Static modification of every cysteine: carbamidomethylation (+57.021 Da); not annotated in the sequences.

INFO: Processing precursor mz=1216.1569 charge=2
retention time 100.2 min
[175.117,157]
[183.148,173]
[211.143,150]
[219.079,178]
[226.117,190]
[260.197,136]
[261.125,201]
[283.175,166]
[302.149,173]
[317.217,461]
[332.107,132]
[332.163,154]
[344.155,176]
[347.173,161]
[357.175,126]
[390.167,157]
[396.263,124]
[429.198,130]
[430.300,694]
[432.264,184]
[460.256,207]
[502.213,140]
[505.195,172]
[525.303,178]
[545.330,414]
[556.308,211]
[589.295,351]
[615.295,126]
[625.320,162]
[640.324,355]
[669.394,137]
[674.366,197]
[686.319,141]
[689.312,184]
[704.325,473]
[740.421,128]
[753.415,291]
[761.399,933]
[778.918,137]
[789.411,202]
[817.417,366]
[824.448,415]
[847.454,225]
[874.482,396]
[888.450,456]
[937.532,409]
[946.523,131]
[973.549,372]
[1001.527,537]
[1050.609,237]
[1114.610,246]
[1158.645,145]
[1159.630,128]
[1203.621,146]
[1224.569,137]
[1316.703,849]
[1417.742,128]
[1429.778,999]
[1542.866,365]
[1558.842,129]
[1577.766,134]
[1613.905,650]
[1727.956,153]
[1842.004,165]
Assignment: KAM(+15.99)LEDIAILTGGQVISEDLGIK via the M+1 peak
Reliability: confident
Alternative assignments: none close
Monoisotopic mass: 2429.3087 Da
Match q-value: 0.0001
Protein: Chaperonin GroEL (groEL, A0A0K2G9S5)
Marked peaks: 260.20 y2; 317.22 y3; 430.30 y4; 545.33 y5; 674.37 y6; 761.40 y7; 874.48 y8; 973.55 y9; 1158.65 y11; 1316.70 y13; 1429.78 y14; 1542.87 y15; 1613.91 y16; 1842.00 y18; 347.17 b3; 460.26 b4; 589.30 b5; 704.33 b6; 817.42 b7; 888.45 b8; 1001.53 b9; 1114.61 b10; 778.92 b15++; 283.18 b3-CH4SO; 525.30 b5-CH4SO; 640.32 b6-CH4SO; 686.32 b6-H2O; 753.42 b7-CH4SO; 824.45 b8-CH4SO; 937.53 b9-CH4SO; 1050.61 b10-CH4SO; 432.26 a4; 789.41 a7; 219.08 int(AM(+15.99)); 261.13 int(M(+15.99)L); 332.11 int(SED); 332.16 int(AM(+15.99)L); 344.16 int(TGGQ); 390.17 int(M(+15.99)LE); 429.20 int(EDIA); 505.20 int(M(+15.99)LED)

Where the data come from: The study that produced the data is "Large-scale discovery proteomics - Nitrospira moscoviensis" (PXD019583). Sample species: Nitrospira moscoviensis. The proteins were cleaved with trypsin. Note that the instrument was Q Exactive.